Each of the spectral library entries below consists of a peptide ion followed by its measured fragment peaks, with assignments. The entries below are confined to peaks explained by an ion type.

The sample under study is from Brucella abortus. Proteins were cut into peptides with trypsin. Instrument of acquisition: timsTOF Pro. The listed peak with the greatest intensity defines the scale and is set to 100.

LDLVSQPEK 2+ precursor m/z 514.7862
314.206|6 a3+
373.210|25 y3+
400.732|8 y7++
423.264|4 b4-H2O+
483.255|6 y4-H2O+
588.299|100 y5+
687.365|51 y6+
800.454|59 y7+
915.484|57 y8+
Conf.: very strong

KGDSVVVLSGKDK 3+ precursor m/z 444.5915
262.136|28 y2+
372.227|7 y3-H2O+
388.183|38 b4+
390.236|8 y3+
401.205|7 internal DSVV
447.264|29 y4+
459.256|21 a5+
469.240|42 b5-H2O+
487.254|100 b5+
516.275|11 y5-H2O+
534.292|97 y5+
568.302|21 b6-H2O+
586.321|67 b6+
602.332|12 y12++
629.349|9 y6-H2O+
647.376|78 y6+
668.359|11 b7-NH3+
685.389|58 b7+
746.437|41 y7+
Conf.: very strong

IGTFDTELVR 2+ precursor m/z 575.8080
274.186|17 y2+
401.210|9 b4-H2O+
516.247|7 b5-H2O+
516.315|10 y4+
566.802|16 prec-H2O++
714.388|14 y6-H2O+
732.386|100 y6+
879.462|31 y7+
980.515|16 y8+
1020.517|8 y9-NH3+
1037.526|72 y9+
Conf.: very strong

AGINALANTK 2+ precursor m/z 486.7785
242.150|2 b3+
299.173|4 internal INA
339.171|4 b4-NH3+
356.189|9 b4+
362.204|12 y3+
370.209|11 internal NALA
399.234|3 a5+
427.232|6 b5+
433.239|29 y4+
478.271|6 prec-NH3++
546.322|28 y5+
600.339|4 y6-NH3+
617.361|50 y6+
713.396|4 y7-H2O+
714.376|16 y7-NH3+
731.404|100 y7+
844.488|7 y8+
901.513|7 y9+
Conf.: very strong